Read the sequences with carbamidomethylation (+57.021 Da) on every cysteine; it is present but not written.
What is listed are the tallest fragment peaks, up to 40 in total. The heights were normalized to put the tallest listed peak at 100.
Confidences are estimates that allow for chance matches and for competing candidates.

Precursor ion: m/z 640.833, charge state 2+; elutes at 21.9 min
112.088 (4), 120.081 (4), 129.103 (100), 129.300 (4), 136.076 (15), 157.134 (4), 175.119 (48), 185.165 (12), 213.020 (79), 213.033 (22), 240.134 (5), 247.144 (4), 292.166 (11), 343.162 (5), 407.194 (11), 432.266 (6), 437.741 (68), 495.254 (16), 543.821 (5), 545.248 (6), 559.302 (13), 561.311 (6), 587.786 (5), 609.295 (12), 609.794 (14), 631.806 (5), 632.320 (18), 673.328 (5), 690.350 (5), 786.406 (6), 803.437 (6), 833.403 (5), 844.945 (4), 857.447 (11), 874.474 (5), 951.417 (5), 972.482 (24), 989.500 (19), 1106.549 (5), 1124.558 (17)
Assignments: {"y1": 175.119, "y3": 432.266, "y4": 561.311, "y5": 690.350, "y6": 803.437, "y7": 874.474, "y7^2+": 437.741, "y8": 989.500, "y8^2+": 495.254, "y9^2+": 559.302, "b2": 292.166, "b3": 407.194, "b9": 1106.549, "y5-NH3": 673.328, "y6-NH3": 786.406, "y7-NH3": 857.447, "y8-NH3": 972.482, "parent-NH3^2+": 632.320, "immonium R-NH3": 112.088, "immonium Y": 136.076}
Best match: YKDALEETRR
Assignment confidence: 0.99
Other candidates: none
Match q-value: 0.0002

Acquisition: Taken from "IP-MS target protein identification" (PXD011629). Recorded for this sample: material: SDS-PAGE gel band of immunoprecipitate; treatment: immunoprecipitation with monoclonal antibody; extract: antibody pull-down, in-gel digest. Digestion: trypsin. Fragment ions were generated by HCD.